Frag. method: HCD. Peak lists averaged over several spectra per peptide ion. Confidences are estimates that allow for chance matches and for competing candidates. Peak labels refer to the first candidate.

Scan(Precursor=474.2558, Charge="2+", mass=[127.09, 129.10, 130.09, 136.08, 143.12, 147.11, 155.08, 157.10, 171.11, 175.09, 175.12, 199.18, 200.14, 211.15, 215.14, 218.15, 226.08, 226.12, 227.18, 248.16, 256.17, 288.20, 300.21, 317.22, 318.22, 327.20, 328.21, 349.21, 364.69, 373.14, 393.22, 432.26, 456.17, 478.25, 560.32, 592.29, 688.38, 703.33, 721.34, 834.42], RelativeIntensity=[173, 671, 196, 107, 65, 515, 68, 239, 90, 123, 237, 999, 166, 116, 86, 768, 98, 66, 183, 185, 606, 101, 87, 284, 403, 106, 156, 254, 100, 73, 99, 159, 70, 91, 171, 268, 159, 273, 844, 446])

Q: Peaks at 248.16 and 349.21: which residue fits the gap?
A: The spacing comes out at 101.05. That corresponds to threonine (T), residue mass 101.05.

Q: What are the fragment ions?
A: 129.10 y1-H2O, 130.09 y1-NH3, 147.11 y1, 199.18 a2, 227.18 b2, 248.16 y2, 349.21 y3, 373.14 internal ENE, 478.25 y4, 592.29 y5, 703.33 y6-H2O, 721.34 y6, 834.42 y7

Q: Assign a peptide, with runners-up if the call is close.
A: LLENETTK (confidence 99%)

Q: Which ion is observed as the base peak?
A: m/z 199.18 is a2: the first 2 residues (LL), charge 1+, minus CO.

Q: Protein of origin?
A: Aspartate aminotransferase (aspC, P00509), residues 56 to 63.

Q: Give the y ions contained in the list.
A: y1, y2, y3, y4, y5, y6 and y7.

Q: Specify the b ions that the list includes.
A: b2.